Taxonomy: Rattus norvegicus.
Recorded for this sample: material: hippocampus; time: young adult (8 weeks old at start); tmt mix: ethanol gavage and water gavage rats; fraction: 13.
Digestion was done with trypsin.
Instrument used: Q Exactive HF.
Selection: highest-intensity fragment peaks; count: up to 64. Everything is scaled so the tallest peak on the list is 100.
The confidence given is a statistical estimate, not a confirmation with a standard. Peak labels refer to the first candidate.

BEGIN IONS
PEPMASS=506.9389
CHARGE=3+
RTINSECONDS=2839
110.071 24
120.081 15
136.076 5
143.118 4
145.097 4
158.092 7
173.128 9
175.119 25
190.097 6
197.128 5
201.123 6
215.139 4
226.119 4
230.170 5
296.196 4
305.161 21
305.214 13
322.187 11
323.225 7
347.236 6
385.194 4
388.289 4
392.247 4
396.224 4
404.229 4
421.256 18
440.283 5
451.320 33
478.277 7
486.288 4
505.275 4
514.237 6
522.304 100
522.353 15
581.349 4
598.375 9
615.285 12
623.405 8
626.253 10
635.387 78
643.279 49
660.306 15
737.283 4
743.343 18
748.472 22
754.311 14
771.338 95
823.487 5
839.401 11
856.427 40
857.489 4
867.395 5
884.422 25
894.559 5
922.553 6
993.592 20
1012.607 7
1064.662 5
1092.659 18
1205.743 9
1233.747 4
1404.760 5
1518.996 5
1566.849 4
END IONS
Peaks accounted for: [(120.081, "immonium F"), (158.092, "y1-NH3"), (173.128, "int(TV-CO)"), (175.119, "y1"), (197.128, "int(IT-H2O)"), (201.123, "int(TV)"), (215.139, "int(IT)"), (305.161, "y2-NH3"), (322.187, "y2"), (385.194, "b3"), (404.229, "y3-NH3"), (421.256, "y3"), (505.275, "y4-NH3"), (514.237, "b4"), (522.304, "y4"), (615.285, "a5"), (626.253, "b5-NH3"), (635.387, "y5"), (643.279, "b5"), (743.343, "a6"), (748.472, "y6"), (754.311, "b6-NH3"), (771.338, "b6"), (856.427, "a7"), (867.395, "b7-NH3"), (884.422, "b7"), (1404.760, "y11")]
Plausible peptides:
1) NNREEQIITVFR: confident
PTMs: none; Chemical formula: C65H107N21O21; Monoisotopic mass: 1517.7950 Da; Bonds covered: 10 of 11; Source protein: Endoribonuclease LACTB2 (Lactb2, Q561R9); Location: 218-229; Taxon: Rattus norvegicus; Precursor neutral mass: 1517.795 Da; Order not fixed by the main ion series: N2-R3